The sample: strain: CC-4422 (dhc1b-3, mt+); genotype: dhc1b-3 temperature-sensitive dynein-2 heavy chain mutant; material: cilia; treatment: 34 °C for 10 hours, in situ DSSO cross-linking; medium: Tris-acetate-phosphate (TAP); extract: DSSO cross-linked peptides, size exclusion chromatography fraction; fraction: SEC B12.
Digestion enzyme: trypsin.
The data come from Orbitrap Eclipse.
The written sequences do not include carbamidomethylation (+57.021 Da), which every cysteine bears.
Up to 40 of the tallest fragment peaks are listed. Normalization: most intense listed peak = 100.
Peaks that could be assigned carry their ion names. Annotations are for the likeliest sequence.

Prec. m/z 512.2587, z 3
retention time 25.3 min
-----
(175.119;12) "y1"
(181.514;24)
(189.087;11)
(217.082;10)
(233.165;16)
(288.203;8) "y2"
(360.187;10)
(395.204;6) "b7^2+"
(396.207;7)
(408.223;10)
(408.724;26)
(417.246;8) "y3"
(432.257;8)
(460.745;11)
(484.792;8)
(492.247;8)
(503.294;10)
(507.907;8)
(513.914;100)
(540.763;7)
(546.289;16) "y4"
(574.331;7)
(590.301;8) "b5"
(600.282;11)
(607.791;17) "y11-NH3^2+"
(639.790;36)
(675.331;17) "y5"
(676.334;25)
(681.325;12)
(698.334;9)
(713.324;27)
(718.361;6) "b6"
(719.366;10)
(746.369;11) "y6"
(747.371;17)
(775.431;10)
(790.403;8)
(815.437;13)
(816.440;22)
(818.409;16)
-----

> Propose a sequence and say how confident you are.
FRQTGQAAEEELR
Conf.: high
Also possible: none close